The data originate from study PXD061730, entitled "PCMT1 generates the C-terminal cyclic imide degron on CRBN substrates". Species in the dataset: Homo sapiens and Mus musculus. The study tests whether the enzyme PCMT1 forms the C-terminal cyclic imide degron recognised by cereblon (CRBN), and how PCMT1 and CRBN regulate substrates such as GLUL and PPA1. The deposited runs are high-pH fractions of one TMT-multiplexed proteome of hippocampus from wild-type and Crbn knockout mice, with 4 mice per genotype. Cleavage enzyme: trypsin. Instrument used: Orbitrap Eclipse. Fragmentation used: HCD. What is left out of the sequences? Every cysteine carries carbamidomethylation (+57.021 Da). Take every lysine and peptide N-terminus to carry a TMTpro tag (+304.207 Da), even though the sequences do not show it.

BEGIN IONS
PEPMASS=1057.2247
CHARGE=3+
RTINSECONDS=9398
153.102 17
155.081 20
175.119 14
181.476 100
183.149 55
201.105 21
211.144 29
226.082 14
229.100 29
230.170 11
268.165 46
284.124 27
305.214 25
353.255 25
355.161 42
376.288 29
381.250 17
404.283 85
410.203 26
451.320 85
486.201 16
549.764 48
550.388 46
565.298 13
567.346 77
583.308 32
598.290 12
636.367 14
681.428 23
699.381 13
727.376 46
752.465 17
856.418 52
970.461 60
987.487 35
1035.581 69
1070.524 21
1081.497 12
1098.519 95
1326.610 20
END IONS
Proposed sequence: VYCENQPMLPIGLSDIPGEAMVK, very strong
PTMs: only the fixed ones; Elemental formula: C128[13C]14H231N29[15N]4O41S3; Theoretical neutral mass: 3168.6518 Da; Precursor mass error: +0.1 ppm; Bonds covered: 12 of 22; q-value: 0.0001; Measured neutral mass: 3168.652 Da; Residues whose order the peaks leave open: P7-M8, L9-I16, P17-E19
Assigned peaks: 1098.519: b_6+, 404.283: b_1+, 451.320: y_1+, 567.346: b_2+, 1035.581: y_7+, 970.461: b_5+, 183.149: internal LP-CO, 856.418: b_4+, 268.165: internal PIG, 727.376: b_3+, 550.388: y_2+, 355.161: internal PGEA, 583.308: internal PIGLSD, 211.144: internal LP, 229.100: internal PM, 376.288: a_1+, 284.124: internal PGE, 305.214: whole tag, 681.428: y_3+, 1070.524: a_6+, 201.105: internal PM-CO, 155.081: internal PG, 1326.610: b_8+, 381.250: internal LPIG, 752.465: y_4+, 486.201: internal PGEAM, 699.381: a_3+, 1081.497: b_6-NH3+